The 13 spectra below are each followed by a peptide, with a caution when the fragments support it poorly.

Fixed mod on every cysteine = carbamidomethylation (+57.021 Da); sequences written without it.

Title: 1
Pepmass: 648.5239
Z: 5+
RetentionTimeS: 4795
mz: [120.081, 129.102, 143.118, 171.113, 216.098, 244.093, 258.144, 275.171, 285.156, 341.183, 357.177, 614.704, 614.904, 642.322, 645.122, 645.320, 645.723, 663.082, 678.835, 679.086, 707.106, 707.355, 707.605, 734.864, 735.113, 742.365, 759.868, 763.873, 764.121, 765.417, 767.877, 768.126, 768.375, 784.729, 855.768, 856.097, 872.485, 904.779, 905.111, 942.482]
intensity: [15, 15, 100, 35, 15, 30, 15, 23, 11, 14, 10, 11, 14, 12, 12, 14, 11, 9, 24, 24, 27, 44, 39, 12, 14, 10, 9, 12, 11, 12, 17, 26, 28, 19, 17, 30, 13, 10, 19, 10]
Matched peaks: y2 (275.171), y5²⁺ (341.183), y19³⁺ (784.729), y21³⁺ (855.768), y22³⁺ (904.779), y23³⁺ (942.482), b2 (171.113), b3 (285.156), y1-H2O (129.102), y2-NH3 (258.144), a2 (143.118), p-NH3⁵⁺ (645.122), int. LNE (357.177), Imm-F (120.081), p-NH3⁵⁺ M+1 (645.320), y21³⁺ M+1 (856.097), y22³⁺ M+1 (905.111)
Assignment: GLNELM[Oxidation]NVCQHVLDKFEASIKDYKDQK
Certainty: good, 90%
Modified residues: oxidation on M6 | Chemical formula: C140H224N38O46S2 | Mass error: +1.0 ppm | Intensity explained: 47%

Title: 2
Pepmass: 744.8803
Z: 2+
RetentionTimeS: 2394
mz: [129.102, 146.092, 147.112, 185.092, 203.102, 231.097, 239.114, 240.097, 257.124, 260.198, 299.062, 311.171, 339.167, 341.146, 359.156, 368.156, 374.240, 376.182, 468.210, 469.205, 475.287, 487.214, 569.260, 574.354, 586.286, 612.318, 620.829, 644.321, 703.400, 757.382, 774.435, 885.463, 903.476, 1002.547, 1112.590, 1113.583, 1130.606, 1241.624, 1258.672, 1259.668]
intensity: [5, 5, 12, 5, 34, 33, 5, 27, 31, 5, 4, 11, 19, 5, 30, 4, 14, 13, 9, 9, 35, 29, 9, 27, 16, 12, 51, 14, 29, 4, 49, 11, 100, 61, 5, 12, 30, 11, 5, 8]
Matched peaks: y1 (147.112), y2 (260.198), y3 (374.240), y4 (475.287), y5 (574.354), y6 (703.400), y7 (774.435), y8 (903.476), y9 (1002.547), y10 (1130.606), y11 (1258.672), b2 (231.097), b3 (359.156), b4 (487.214), b5 (586.286), y1-H2O (129.102), y8-H2O (885.463), y10-H2O (1112.590), y10-NH3 (1113.583), y11-NH3 (1241.624), y11-H2O²⁺ (620.829), b3-H2O (341.146), b4-H2O (469.205), b5-NH3 (569.260), a2 (203.102), int. QQ (257.124)
Assignment: TQ[Deamidated]QQVEAEVTNIK
Certainty: firm, 99%
Modified residues: deamidation on Q2 | Chemical formula: C62H105N17O25 | Mass error: -0.5 ppm | Intensity explained: 82%

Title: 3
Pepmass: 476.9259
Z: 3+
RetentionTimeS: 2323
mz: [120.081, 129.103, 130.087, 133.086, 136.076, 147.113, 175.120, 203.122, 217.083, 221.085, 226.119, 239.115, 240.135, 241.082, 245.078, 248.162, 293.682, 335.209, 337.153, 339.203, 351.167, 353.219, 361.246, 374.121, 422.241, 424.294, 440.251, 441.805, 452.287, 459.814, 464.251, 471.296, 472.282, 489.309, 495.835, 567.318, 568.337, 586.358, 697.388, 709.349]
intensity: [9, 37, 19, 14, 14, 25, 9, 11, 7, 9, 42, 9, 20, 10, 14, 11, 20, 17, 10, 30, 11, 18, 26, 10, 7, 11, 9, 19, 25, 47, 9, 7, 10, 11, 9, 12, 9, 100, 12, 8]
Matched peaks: y1 (147.113), y2 (248.162), y3 (361.246), y4 (489.309), y5 (586.358), y5²⁺ (293.682), y1-H2O (129.103), y1-NH3 (130.087), y4-H2O (471.296), y4-NH3 (472.282), y6-H2O (697.388), b2-H2O (240.135), b3-H2O (353.219), b4-H2O (452.287), b5-H2O (567.318), int. DE-CO (217.083), int. PQ (226.119), int. DE (245.078), int. PQL (339.203), int. DEE (374.121), int. PQLT (440.251)
Assignment: [Acetyl]-SKLVDEEPQLTK
Certainty: good, 90%
Modified residues: acetylation on the N-terminus | Chemical formula: C62H105N15O23 | Mass error: +3.6 ppm | Intensity explained: 66%

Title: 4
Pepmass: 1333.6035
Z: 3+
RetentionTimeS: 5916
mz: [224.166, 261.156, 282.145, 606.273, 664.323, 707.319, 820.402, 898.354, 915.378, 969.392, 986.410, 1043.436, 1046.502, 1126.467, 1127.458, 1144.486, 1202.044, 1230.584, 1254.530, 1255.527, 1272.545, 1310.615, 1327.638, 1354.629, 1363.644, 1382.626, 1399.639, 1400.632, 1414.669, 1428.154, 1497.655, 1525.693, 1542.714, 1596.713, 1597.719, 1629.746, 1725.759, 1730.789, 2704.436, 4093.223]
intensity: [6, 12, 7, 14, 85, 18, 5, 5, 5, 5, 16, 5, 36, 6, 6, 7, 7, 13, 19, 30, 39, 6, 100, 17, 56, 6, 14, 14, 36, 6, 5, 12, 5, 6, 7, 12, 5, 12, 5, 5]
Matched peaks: y2 (261.156), y5 (606.273), y6 (707.319), y7 (820.402), y9 (1046.502), y11 (1230.584), y12 (1327.638), y12²⁺ (664.323), y13 (1414.669), y14 (1542.714), y15 (1629.746), y16 (1730.789), y25²⁺ (1363.644), b8 (915.378), b9 (986.410), b10 (1043.436), b11 (1144.486), b12 (1272.545), b14 (1497.655), b15 (1596.713), y12-NH3 (1310.615), y14-NH3 (1525.693), y25-H2O²⁺ (1354.629), y30-H2O²⁺ (1597.719), b8-NH3 (898.354), b9-NH3 (969.392), b11-H2O (1126.467), b11-NH3 (1127.458), b12-H2O (1254.530), b12-NH3 (1255.527), int. SPP (282.145)
Assignment: NVQQDNSEAGTQPQVQTDAQQTSQSPPSPELTSEENK with an M+1 precursor
Certainty: tentative, 45%
Alternatives: NVQQDNSEAGTQPQVQ[Deamidated]TDAQQTSQSPPSPELTSEENK [speculative, 25%]; NVQQDNSEAGTQPQVQTDAQ[Deamidated]QTSQSPPSPELTSEENK [speculative, 10%]; NVQQDNSEAGTQPQVQTDAQQ[Deamidated]TSQSPPSPELTSEENK [speculative, 10%]

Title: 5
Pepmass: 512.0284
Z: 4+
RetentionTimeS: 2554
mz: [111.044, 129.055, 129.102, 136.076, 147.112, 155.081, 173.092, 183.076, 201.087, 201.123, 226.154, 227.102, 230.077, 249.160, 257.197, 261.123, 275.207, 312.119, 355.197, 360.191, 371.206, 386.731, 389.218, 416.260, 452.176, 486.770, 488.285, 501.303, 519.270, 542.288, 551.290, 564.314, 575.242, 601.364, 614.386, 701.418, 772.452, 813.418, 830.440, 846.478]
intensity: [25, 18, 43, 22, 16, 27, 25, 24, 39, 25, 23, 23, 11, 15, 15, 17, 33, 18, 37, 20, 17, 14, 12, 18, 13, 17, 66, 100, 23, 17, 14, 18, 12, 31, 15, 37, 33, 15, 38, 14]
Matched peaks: y1 (147.112), y2 (275.207), y4 (501.303), y5 (614.386), y6 (701.418), y7 (772.452), y7²⁺ (386.731), y9²⁺ (486.770), y10²⁺ (551.290), b2 (226.154), b3 (389.218), b4 (488.285), b5 (601.364), b7 (830.440), y1-H2O (129.102), y2-H2O (257.197), y10-H2O²⁺ (542.288), b3-H2O (371.206), b7-NH3 (813.418), int. EA-CO (173.092), int. EA-H2O (183.076), int. EA (201.087), int. SL (201.123), int. PE (227.102), int. ND (230.077), int. PY (261.123), int. PEK (355.197), int. PYV (360.191), Imm-Y (136.076)
Assignment: KPYVLNDLEAEASLPEKK with an M+1 precursor
Certainty: good, 90%
Modified residues: none | Chemical formula: C92H150N22O30 | Intensity explained: 80%

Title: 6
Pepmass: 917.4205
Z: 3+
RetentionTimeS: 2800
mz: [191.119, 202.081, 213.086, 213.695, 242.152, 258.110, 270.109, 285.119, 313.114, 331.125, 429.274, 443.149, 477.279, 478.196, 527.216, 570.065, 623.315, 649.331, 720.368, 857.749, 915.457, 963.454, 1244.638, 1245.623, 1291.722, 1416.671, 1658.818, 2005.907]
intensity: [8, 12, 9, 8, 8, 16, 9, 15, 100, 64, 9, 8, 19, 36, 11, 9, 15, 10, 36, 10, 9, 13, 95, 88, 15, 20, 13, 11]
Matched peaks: y4 (477.279), y6 (649.331), y7 (720.368), y9 (963.454), y12 (1244.638), y14 (1416.671), b2 (202.081), b3 (331.125), b4 (478.196), b3-H2O (313.114), int. DP (213.086), int. LQ (242.152), int. ADA (258.110), int. GDP (270.109)
Assignment: [Carbamyl]-GTEFAESADAALQGDPALQDAGDSSRK
Certainty: good, 90%
Modified residues: carbamylation on the N-terminus | Chemical formula: C112H176N34O47 | Mass error: -1.1 ppm | Intensity explained: 66%

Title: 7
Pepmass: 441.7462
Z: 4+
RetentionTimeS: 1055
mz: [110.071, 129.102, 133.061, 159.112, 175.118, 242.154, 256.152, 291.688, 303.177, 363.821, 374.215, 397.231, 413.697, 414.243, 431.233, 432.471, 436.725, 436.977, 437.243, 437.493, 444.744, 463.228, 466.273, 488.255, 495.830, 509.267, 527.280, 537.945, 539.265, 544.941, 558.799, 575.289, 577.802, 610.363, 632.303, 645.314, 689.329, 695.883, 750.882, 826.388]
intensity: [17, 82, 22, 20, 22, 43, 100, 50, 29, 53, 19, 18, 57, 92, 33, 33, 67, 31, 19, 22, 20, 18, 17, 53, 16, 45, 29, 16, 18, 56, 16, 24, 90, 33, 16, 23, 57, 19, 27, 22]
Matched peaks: y1 (175.118), y2 (303.177), y3 (374.215), y4 (431.233), y5 (488.255), y6 (575.289), y7 (632.303), y8 (689.329), y9 (826.388), y9²⁺ (413.697), y10²⁺ (463.228), y11²⁺ (527.280), y12²⁺ (577.802), b4 (414.243), b5²⁺ (256.152), b6 (610.363), b12³⁺ (397.231), b15²⁺ (695.883), a2 (159.112), p-H2O⁴⁺ (437.243), p-NH3⁴⁺ (437.493), int. TKVH (466.273), Imm-H (110.071)
Assignment: SVRAPVTKVHGGSGGAQR
Certainty: firm, 99%
Modified residues: none | Chemical formula: C73H126N28O23 | Mass error: +0.4 ppm | Intensity explained: 57%

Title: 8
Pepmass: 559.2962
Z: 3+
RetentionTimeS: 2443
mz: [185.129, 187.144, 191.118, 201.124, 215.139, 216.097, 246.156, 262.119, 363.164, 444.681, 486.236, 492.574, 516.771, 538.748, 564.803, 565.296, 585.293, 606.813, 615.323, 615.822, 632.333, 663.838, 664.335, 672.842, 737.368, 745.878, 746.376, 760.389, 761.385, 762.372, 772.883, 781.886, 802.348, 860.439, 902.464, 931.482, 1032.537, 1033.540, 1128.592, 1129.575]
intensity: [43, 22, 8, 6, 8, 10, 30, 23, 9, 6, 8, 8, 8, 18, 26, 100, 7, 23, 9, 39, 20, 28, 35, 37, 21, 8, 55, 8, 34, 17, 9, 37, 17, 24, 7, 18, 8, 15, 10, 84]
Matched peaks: y2 (246.156), y5 (632.333), y6 (761.385), y7 (860.439), y8 (931.482), y9 (1032.537), y9²⁺ (516.771), y10 (1129.575), y10²⁺ (565.296), y11²⁺ (615.822), y12²⁺ (672.842), y13²⁺ (746.376), y14²⁺ (781.886), b2 (185.129), y4-H2O (486.236), y11-H2O²⁺ (606.813), y12-H2O²⁺ (663.838), y12-NH3²⁺ (664.335), y13-H2O²⁺ (737.368), y14-H2O²⁺ (772.883), int. NT (216.097), int. FN (262.119), int. FNT (363.164)
Assignment: IAFNTPTAVQ[Deamidated]KEEAR
Certainty: firm, 99%
Modified residues: deamidation on Q10 | Chemical formula: C73H118N20O25 | Mass error: +5.4 ppm | Intensity explained: 78%

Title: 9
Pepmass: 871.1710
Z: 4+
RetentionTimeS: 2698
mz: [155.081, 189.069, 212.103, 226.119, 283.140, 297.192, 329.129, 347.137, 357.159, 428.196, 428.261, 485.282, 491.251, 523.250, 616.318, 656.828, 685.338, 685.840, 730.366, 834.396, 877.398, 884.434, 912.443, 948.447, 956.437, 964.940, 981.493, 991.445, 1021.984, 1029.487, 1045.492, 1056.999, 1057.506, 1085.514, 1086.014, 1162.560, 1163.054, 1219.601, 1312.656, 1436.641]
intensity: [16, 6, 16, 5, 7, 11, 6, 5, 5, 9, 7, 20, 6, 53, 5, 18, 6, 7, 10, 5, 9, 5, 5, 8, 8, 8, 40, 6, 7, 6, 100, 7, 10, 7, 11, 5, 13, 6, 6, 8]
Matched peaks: y4 (428.261), y5 (485.282), y6 (616.318), y7 (730.366), y8 (877.398), y9 (948.447), y10 (1045.492), y10²⁺ (523.250), y13 (1312.656), y13²⁺ (656.828), y14²⁺ (685.338), b2 (189.069), b4 (347.137), b15 (1436.641), b20²⁺ (964.940), b22²⁺ (1056.999), b23²⁺ (1085.514), b25²⁺ (1162.560), y9-CH4SO (884.434), y10-CH4SO (981.493), y10-CH4SO²⁺ (491.251), b4-H2O (329.129), b5-H2O (428.196), b20-NH3²⁺ (956.437), int. GP (155.081), int. PN (212.103), int. PQ (226.119), int. GPQ (283.140), y14²⁺ M+1 (685.840), b22²⁺ M+1 (1057.506), b23²⁺ M+1 (1086.014), b25²⁺ M+1 (1163.054)
Assignment: GMASVGPQSYGGGMRPPPNSLAGPGLPAM[Oxidation]NMGPGVR
Certainty: good, 90%
Modified residues: oxidation on M29 | Chemical formula: C147H237N45O45S4 | Mass error: +0.7 ppm | Intensity explained: 90%

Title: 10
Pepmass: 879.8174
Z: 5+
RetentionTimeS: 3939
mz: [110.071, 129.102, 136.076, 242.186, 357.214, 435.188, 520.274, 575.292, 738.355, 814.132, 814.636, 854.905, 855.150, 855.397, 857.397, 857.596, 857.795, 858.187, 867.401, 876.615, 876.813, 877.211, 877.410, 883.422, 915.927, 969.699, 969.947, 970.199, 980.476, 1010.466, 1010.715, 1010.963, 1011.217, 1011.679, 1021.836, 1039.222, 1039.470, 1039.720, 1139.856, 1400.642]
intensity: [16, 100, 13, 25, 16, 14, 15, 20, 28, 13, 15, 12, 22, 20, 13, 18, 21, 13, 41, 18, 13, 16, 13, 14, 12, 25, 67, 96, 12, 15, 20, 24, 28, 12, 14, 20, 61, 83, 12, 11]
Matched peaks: y5 (575.292), y6 (738.355), y7 (867.401), y8 (980.476), y11 (1400.642), b2 (242.186), b3 (357.214), b4 (520.274), Imm-H (110.071), Imm-Y (136.076)
Assignment: LKDYPQYCQHLASISHFM[Oxidation]QFPHHLQEYIEYGQQSR
Certainty: tentative, 60%

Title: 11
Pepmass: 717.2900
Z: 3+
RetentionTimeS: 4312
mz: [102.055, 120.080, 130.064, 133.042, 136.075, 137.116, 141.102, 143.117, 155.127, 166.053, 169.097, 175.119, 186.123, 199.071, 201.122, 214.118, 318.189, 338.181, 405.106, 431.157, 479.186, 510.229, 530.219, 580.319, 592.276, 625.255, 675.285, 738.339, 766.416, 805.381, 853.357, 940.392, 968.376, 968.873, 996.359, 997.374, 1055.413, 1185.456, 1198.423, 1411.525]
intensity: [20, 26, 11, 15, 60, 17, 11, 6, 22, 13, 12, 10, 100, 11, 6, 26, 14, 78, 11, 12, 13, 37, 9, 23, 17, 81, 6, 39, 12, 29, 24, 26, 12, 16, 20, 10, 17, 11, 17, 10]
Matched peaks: y1 (175.119), y2 (338.181), y4 (510.229), y5 (625.255), y6 (738.339), y7 (853.357), y8 (940.392), y9 (1055.413), y16²⁺ (968.376), b2 (214.118), b7 (805.381), b12 (1411.525), a2 (186.123), int. CED (405.106), int. PHED (479.186), Imm-E (102.055), Imm-C(cam) (133.042), Imm-Y (136.075), y16²⁺ M+1 (968.873)
Assignment: NVPHEDICEDSDIDGDYR with an M+1 precursor
Certainty: good, 90%
Modified residues: only the fixed ones | Chemical formula: C87H129N25O37S | Intensity explained: 69%

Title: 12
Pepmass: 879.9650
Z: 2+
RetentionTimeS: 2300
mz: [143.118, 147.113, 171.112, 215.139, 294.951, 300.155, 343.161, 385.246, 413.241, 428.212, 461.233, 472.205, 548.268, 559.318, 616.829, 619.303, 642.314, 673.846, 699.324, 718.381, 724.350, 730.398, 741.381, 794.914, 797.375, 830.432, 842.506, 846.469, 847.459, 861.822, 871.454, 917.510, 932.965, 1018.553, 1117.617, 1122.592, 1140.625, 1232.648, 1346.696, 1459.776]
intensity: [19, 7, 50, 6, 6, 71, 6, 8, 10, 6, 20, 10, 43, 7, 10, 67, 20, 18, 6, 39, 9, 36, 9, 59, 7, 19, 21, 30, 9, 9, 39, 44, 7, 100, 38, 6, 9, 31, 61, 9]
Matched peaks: y1 (147.113), y4 (461.233), y5 (548.268), y6 (619.303), y7 (718.381), y8 (846.469), y9 (917.510), y10 (1018.553), y11 (1117.617), y11²⁺ (559.318), y12 (1232.648), y12²⁺ (616.829), y13 (1346.696), y13²⁺ (673.846), y14 (1459.776), y14²⁺ (730.398), y15²⁺ (794.914), y16²⁺ (830.432), b2 (171.112), b3 (300.155), b4 (413.241), b6 (642.314), b7 (741.381), b11 (1140.625), b7-NH3 (724.350), a2 (143.118), a4 (385.246), p-NH3²⁺ (871.454), int. LND (343.161), int. AELN (428.212), int. ELND (472.205)
Assignment: VAELNDVTAKVASGQEK
Certainty: firm, 99%
Modified residues: none | Chemical formula: C74H127N21O28 | Mass error: -0.3 ppm | Intensity explained: 92%

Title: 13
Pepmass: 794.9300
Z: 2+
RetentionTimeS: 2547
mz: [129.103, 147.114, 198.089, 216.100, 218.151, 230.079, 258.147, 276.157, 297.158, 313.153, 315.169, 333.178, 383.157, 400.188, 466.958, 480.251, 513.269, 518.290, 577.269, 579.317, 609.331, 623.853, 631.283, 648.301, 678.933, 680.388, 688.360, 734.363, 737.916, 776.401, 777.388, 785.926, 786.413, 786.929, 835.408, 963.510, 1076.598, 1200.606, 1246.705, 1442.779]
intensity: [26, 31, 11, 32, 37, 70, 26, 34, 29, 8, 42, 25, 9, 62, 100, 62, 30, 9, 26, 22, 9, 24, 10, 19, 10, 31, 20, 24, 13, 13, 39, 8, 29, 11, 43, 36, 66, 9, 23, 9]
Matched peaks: y1 (147.114), y2 (276.157), y4 (518.290), y6 (734.363), y7 (835.408), y8 (963.510), y9 (1076.598), y11 (1246.705), y11²⁺ (623.853), y12²⁺ (680.388), b2 (230.079), b4 (400.188), b5 (513.269), b11 (1200.606), y1-H2O (129.103), y2-H2O (258.147), b4-NH3 (383.157), b6-NH3 (609.331), a3 (315.169), p-H2O²⁺ (785.926), p-NH3²⁺ (786.413)
Assignment: DNLGIIKTSEEIEK
Certainty: firm, 99%
Modified residues: none | Chemical formula: C68H117N17O26 | Mass error: +6.2 ppm | Intensity explained: 56%

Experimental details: Sample origin: Homo sapiens. Digest: trypsin. Peptide fragmentation: HCD.